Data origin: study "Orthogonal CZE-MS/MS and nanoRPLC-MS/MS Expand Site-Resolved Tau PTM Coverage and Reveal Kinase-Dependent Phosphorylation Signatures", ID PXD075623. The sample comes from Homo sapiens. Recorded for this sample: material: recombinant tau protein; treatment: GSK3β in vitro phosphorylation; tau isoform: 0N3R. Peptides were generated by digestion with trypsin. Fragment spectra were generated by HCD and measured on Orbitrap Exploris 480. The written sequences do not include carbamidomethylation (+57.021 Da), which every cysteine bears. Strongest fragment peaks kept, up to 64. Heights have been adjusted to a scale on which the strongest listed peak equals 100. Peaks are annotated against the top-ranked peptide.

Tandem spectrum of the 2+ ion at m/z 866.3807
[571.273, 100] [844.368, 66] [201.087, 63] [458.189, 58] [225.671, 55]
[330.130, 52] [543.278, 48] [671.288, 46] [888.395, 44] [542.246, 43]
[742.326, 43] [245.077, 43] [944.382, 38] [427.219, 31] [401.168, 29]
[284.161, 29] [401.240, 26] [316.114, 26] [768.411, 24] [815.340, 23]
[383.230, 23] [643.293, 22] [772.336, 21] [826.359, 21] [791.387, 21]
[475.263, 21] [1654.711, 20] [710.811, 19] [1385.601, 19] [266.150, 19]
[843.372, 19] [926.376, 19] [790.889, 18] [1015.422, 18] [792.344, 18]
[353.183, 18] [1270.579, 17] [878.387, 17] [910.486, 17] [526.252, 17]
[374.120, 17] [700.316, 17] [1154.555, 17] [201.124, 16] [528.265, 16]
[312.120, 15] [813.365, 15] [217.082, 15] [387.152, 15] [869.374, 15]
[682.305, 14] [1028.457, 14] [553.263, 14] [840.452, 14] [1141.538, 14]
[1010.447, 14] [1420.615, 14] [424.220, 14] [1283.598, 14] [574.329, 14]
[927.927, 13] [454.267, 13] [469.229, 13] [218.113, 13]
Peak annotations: y3+ +AAG 218.11; y9+ 888.40; b2+ +AE 201.09; b3+ +E 330.13; b4+ +A 401.17; b5+ +G 458.19; b6+ +I 571.27; b9+ +GDT 844.37; b11+ +PS 1028.46; b12+ +L 1141.54; b13+ +E 1270.58; b14+ +D 1385.60; b3-H2O+ 312.12; b6-H2O+ 553.26; b9-H2O+ 826.36; b11-H2O+ 1010.45; a6+ 543.28; int DEA 316.11; int EDE 374.12; int EEAG 387.15; int PSLE 427.22; int PSLED 542.25; int PSLEDE 671.29
Putative peptide: AEEAGIGDTPSLEDEAAG [99%]
Modified residues: none; Elemental formula: C70H110N18O33; Monoisotopic mass: 1730.7483 Da; Precursor mass error: -0.8 ppm; Explained intensity: 48%; Cleavages seen: 11 of 17; Protein: Microtubule-associated protein tau (MAPT, P10636); Protein's organism: Homo sapiens; Observed mass: 1730.747 Da; Residues the ladder does not order: A1-E2, G7-T9, P10-S11, A16-G18